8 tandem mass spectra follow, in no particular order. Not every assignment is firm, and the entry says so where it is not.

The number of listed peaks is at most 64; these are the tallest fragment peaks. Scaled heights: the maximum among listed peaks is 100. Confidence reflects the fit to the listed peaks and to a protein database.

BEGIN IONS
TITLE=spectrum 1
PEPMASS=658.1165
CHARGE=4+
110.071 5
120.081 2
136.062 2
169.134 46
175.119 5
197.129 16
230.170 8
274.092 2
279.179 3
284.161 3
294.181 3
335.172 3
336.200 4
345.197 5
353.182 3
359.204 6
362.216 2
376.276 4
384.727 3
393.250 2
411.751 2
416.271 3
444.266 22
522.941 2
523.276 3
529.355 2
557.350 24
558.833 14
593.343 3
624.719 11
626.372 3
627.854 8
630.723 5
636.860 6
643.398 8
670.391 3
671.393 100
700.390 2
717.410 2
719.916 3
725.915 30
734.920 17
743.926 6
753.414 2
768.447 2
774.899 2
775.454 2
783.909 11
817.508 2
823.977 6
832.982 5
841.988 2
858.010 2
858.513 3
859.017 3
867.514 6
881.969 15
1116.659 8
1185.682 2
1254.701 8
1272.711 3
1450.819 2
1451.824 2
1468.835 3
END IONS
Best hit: (+229.16)-DVLNPVPVPVSS(+79.97)PTTTK(+229.16)PSR - 98%
Ion assignments:
* 671.393 = b4
* 169.134 = int PV-CO
* 557.350 = b3
* 444.266 = b2
* 734.920 = y12-H3PO4++
* 197.129 = int PV
* 881.969 = y14++
* 558.833 = y8++
* 783.909 = y12++
* 230.170 = cleaved tag
* 1116.659 = y8
* 643.398 = a4
* 867.514 = b6
* 636.860 = y10-H3PO4++
* 359.204 = y3
* 832.982 = y14-H3PO4++
* 345.197 = b1
* 175.119 = y1
* 593.343 = y9-H3PO4++
* 294.181 = int PVP
* 1272.711 = y10-H3PO4
* 416.271 = a2
* 284.161 = int PVS
* 1468.835 = y12-H3PO4
* 523.276 = y12+++ 13C
* 522.941 = y12+++
* 768.447 = b5
* 774.899 = y12-H2O++
* 1185.682 = y9-H3PO4
* 529.355 = a3
* 817.508 = y5
* 393.250 = int PVPV

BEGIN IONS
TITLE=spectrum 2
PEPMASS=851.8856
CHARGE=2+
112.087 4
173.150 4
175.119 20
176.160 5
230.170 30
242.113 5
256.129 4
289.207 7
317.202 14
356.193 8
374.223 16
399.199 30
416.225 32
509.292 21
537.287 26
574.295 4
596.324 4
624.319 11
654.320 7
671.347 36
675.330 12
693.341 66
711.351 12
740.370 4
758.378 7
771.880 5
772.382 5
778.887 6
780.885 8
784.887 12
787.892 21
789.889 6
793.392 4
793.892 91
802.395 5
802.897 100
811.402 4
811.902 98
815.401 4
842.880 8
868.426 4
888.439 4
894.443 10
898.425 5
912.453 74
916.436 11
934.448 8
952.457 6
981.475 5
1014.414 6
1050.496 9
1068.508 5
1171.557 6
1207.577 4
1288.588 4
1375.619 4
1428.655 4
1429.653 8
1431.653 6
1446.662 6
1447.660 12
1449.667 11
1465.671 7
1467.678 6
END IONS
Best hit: (+229.16)-SGYSS(+79.97)PGSPGTPGSR - 99%
Ion assignments:
* 802.897 = precursor-H3PO4++
* 912.453 = y10
* 693.341 = b5-H3PO4
* 671.347 = y7
* 416.225 = y4
* 230.170 = cleaved tag
* 399.199 = y4-NH3
* 537.287 = b3
* 509.292 = a3
* 175.119 = y1
* 374.223 = b2
* 317.202 = b1
* 624.319 = b4
* 894.443 = y10-H2O
* 842.880 = precursor-H2O++
* 934.448 = b8-H3PO4
* 758.378 = y8
* 654.320 = y7-NH3
* 289.207 = a1
* 1014.414 = b8-H2O
* 981.475 = y11-H3PO4
* 242.113 = int PGS
* 1068.508 = y12-H3PO4
* 256.129 = int PGT
* 596.324 = a4
* 574.295 = y6
* 1288.588 = y14-H3PO4
* 815.401 = y9
* 740.370 = y8-H2O
* 112.087 = R-NH3 immonium

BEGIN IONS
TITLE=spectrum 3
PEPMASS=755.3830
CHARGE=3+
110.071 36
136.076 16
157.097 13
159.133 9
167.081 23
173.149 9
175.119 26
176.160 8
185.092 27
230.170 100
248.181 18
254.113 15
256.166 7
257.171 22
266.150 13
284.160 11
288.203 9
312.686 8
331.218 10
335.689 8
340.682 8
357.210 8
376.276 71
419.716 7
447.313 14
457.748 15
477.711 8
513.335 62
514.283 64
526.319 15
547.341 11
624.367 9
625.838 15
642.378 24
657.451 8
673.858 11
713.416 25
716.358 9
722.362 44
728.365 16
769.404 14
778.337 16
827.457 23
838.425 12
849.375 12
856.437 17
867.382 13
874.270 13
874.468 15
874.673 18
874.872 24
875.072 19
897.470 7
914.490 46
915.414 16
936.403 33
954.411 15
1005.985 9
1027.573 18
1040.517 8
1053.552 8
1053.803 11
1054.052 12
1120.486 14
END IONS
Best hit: (+229.16)-TNS(+79.97)PSASPSVLSNAEHK(+229.16) - 98%
Ion assignments:
* 230.170 = cleaved tag
* 376.276 = y1
* 513.335 = y2
* 914.490 = y6
* 110.071 = H immonium
* 936.403 = b7-H2O
* 185.092 = int PS
* 713.416 = y4
* 642.378 = y3
* 827.457 = y5
* 167.081 = int PS-H2O
* 257.171 = y2++
* 1027.573 = y7
* 856.437 = b7-H3PO4
* 778.337 = b5-H2O
* 954.411 = b7
* 457.748 = y6++
* 1120.486 = b9-H2O
* 769.404 = b6-H3PO4
* 157.097 = int PS-CO
* 266.150 = int PSV-H2O
* 867.382 = b6
* 849.375 = b6-H2O
* 284.160 = int PSV
* 331.218 = b1
* 624.367 = y3-H2O
* 357.210 = y4++
* 312.686 = y3-H2O++
* 1040.517 = b9-H3PO4
* 897.470 = y6-NH3

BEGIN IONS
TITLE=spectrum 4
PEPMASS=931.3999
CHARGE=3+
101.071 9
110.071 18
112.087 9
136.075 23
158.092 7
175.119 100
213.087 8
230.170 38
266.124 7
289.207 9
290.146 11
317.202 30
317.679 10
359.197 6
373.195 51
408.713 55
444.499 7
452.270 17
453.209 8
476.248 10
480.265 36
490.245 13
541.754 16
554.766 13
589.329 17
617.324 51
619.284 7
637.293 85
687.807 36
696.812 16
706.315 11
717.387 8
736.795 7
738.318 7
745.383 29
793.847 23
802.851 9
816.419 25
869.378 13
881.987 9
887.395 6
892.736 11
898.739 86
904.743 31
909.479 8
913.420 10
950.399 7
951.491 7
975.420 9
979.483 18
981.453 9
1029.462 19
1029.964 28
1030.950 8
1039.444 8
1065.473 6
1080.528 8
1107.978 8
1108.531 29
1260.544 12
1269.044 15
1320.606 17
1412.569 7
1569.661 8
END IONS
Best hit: (+229.16)-SYHQAYEPDYEGRYS(+79.97)PSYDR - 99%
Ion assignments:
* 175.119 = y1
* 898.739 = precursor-H3PO4+++
* 637.293 = y5
* 408.713 = b5++
* 373.195 = b4++
* 617.324 = b3
* 230.170 = cleaved tag
* 480.265 = b2
* 687.807 = y11-H3PO4++
* 317.202 = b1
* 1108.531 = b7
* 745.383 = b4
* 1029.964 = b15-H3PO4++ 13C
* 816.419 = b5
* 793.847 = y13-H3PO4++
* 136.075 = Y immonium
* 1029.462 = b15-H3PO4++
* 979.483 = b6
* 110.071 = H immonium
* 589.329 = a3
* 452.270 = a2
* 1320.606 = b9
* 541.754 = y9-H3PO4++
* 554.766 = b7++
* 490.245 = b6++
* 869.378 = y7-H3PO4
* 1260.544 = b19-H3PO4++
* 290.146 = y2
* 706.315 = y6-H3PO4
* 913.420 = b13++
* 289.207 = a1
* 101.071 = Q immonium
* 112.087 = R-NH3 immonium
* 975.420 = y16-H3PO4++
* 1039.444 = y17-H3PO4++
* 717.387 = a4
* 1080.528 = a7
* 453.209 = y3
* 213.087 = int PD
* 1107.978 = y18-H3PO4++
* 619.284 = y5-H2O
* 266.124 = int HQ
* 736.795 = y11++
* 951.491 = a6
* 158.092 = y1-NH3

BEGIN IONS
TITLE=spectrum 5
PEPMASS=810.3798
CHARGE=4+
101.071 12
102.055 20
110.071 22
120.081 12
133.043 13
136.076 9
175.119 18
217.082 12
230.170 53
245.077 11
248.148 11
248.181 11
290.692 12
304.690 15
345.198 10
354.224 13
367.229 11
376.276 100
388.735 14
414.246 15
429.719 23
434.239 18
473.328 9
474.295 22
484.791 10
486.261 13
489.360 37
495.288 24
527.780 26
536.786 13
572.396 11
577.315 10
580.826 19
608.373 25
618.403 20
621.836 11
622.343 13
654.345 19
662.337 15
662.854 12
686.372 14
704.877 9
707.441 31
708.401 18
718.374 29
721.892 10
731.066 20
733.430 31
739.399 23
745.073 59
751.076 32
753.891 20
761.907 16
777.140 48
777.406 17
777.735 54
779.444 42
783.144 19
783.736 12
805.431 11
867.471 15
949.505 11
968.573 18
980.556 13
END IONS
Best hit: (+229.16)-HQIVC(+57.02)INNDLSEES(+79.97)PDESEDEIK(+229.16) - 80%; or (+229.16)-HQIVC(+57.02)INNDLS(+79.97)EESPDESEDEIK(+229.16) - 15%
Ion assignments for the first candidate:
* 376.276 = y1
* 230.170 = cleaved tag
* 489.360 = y2
* 707.441 = b4
* 733.430 = y4
* 608.373 = b3
* 495.288 = b2
* 110.071 = H immonium
* 618.403 = y3
* 102.055 = E immonium
* 434.239 = b5++
* 867.471 = b5
* 662.337 = b9++
* 304.690 = b3++
* 980.556 = b6
* 133.043 = C(cam) immonium
* 354.224 = b4++
* 101.071 = Q immonium
* 949.505 = y6
* 248.148 = b2++
* 367.229 = b1

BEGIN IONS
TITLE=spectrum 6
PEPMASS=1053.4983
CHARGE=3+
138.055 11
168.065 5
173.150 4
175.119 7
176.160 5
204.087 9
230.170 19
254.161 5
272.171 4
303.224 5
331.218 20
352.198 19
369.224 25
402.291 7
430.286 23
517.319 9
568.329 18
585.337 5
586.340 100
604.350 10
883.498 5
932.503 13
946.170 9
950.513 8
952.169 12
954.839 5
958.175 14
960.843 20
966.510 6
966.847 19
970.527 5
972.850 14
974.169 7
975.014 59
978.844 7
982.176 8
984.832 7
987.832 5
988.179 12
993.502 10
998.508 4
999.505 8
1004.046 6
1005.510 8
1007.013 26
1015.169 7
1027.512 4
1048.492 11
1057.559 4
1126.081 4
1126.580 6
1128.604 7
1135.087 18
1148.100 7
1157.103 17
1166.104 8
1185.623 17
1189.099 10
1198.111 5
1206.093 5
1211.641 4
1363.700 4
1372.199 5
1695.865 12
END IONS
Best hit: (+229.16)-TVSS(+79.97)PPTS(+79.97)PRPGSAATM(+15.99)ASSTSNIVPPR - 80%; or (+229.16)-TVSSPPT(+79.97)S(+79.97)PRPGSAATM(+15.99)ASSTSNIVPPR - 5%
Ion assignments for the first candidate:
* 586.340 = b4-H3PO4
* 975.014 = y20-CH4SO++
* 1007.013 = y20++
* 369.224 = y3
* 430.286 = b2
* 331.218 = b1
* 230.170 = cleaved tag
* 352.198 = y3-NH3
* 1695.865 = y18-CH4SO
* 1048.492 = b8-H3PO4
* 1189.099 = y24-H3PO4++
* 517.319 = b3
* 402.291 = a2
* 1128.604 = y11
* 175.119 = y1
* 254.161 = y2-H2O
* 303.224 = a1
* 970.527 = y9
* 883.498 = y8
* 998.508 = y20-NH3++
* 1211.641 = y12-CH4SO
* 272.171 = y2
* 1057.559 = y10

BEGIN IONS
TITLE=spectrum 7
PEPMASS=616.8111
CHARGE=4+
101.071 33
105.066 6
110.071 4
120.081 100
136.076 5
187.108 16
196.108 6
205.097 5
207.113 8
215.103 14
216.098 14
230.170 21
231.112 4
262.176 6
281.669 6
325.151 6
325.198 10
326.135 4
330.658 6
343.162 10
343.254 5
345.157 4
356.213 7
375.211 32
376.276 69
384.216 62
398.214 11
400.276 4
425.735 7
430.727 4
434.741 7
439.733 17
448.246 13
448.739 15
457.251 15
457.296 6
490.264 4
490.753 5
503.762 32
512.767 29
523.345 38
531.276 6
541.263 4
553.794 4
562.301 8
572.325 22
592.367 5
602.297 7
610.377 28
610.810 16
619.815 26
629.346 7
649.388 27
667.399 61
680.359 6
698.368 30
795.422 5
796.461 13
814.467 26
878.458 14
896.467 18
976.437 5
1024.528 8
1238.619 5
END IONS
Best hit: (+229.16)-LGGDGS(+79.97)PTQVDVSQFGSFK(+229.16) - 99%
Ion assignments:
* 120.081 = F immonium
* 376.276 = y1
* 667.399 = y4
* 523.345 = y2
* 101.071 = Q immonium
* 698.368 = b6-H3PO4
* 610.377 = y3
* 649.388 = y4-H2O
* 814.467 = y5
* 572.325 = b4
* 230.170 = cleaved tag
* 896.467 = b8-H3PO4
* 187.108 = int VS
* 215.103 = int VD
* 216.098 = int SQ
* 796.461 = y5-H2O
* 325.198 = y4-H2O++
* 343.162 = int QVD
* 1024.528 = b9-H3PO4
* 629.346 = b5
* 457.296 = b3
* 262.176 = y2++
* 1238.619 = b11-H3PO4
* 795.422 = b7-H3PO4
* 343.254 = b1
* 592.367 = y3-H2O
* 976.437 = b8-H2O
* 205.097 = int FG
* 400.276 = b2
* 541.263 = int PTQVD

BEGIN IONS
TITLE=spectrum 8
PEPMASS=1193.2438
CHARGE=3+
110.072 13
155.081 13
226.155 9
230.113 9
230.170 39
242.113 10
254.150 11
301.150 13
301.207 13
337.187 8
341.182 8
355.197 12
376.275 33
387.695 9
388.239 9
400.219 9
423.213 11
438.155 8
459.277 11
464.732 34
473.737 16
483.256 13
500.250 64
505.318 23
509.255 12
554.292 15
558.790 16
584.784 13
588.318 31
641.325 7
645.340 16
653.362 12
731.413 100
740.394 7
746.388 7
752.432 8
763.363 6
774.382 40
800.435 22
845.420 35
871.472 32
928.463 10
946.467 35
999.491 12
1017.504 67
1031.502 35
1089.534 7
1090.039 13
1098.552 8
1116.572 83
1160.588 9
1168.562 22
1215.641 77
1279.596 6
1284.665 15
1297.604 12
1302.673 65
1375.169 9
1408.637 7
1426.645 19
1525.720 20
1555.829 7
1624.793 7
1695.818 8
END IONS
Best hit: (+229.16)-ASAEGEATAVVSPGVTQAVVEEHC(+57.02)AS(+79.97)PEEK(+229.16) - 99%
Ion assignments:
* 731.413 = y4
* 1116.572 = b10
* 1215.641 = b11
* 1017.504 = b9
* 1302.673 = b12
* 774.382 = b6
* 230.170 = cleaved tag
* 845.420 = b7
* 1031.502 = y7-H3PO4
* 946.467 = b8
* 376.275 = y1
* 871.472 = y6-H3PO4
* 588.318 = b4
* 505.318 = y2
* 1168.562 = y8-H3PO4
* 800.435 = y5-H3PO4
* 1525.720 = y11-H3PO4
* 1426.645 = y10-H3PO4
* 645.340 = b5
* 554.292 = int PGVTQA
* 1284.665 = b12-H2O
* 110.072 = H immonium
* 483.256 = int PGVTQ
* 1090.039 = y18-H3PO4++ 13C
* 584.784 = y8-H3PO4++
* 301.150 = int TQA
* 155.081 = int PG
* 301.207 = b1
* 355.197 = int PGVT
* 1297.604 = y9-H3PO4
* 999.491 = b9-H2O
* 254.150 = int PGV
* 459.277 = b3
* 928.463 = b8-H2O
* 242.113 = int SPG
* 1160.588 = precursor-H3PO4+++
* 1375.169 = b26-H3PO4++
* 230.113 = int TQ
* 400.219 = int VTQA
* 388.239 = b2
* 1695.818 = y13-H3PO4
* 341.182 = int VSPG
* 1098.552 = b10-H2O
* 1089.534 = y18-H3PO4++
* 1624.793 = y12-H3PO4
* 746.388 = a6
* 763.363 = y11-H3PO4++

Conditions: The sample originates from Rattus norvegicus. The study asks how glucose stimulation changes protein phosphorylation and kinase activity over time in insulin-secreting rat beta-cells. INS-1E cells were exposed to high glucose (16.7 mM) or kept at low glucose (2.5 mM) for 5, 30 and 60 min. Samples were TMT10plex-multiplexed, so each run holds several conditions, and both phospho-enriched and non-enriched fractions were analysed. Proteins were proteolysed with trypsin. For these measurements the instrument was LTQ Orbitrap Elite.